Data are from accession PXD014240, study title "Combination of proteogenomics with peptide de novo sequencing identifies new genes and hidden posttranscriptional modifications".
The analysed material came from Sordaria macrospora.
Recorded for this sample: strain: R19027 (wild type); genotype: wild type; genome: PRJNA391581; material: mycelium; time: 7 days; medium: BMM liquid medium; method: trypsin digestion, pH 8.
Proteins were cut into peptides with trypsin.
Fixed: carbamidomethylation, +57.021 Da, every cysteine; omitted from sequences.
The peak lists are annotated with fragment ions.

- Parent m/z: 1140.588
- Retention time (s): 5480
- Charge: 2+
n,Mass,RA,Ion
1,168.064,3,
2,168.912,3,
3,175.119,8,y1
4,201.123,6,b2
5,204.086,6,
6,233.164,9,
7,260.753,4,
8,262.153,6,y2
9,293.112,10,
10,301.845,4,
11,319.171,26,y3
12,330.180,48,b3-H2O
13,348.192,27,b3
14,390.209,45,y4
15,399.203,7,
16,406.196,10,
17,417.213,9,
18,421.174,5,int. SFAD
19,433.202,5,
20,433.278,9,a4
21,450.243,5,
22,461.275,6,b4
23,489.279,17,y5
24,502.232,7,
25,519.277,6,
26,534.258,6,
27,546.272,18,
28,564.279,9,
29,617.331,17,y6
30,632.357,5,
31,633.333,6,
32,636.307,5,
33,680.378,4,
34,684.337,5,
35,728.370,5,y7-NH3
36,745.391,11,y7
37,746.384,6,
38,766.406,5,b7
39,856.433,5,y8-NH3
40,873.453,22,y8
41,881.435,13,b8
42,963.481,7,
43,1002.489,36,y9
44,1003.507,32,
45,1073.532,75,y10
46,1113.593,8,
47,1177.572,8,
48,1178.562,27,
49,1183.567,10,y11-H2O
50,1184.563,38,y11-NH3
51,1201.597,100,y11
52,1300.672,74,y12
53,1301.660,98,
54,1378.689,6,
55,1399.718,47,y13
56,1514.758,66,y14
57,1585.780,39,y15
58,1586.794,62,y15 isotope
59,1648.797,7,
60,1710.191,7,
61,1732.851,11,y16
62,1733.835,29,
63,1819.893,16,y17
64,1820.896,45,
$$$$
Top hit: LSFISFADVVQAEQQQVAGSR [secure]
Calculated monoisotopic mass: 2279.1546 Da; Share of listed intensity explained: 67%; Protein: Uncharacterized protein (SMACR_04373, A0A8S8ZHL8); Species: Sordaria macrospora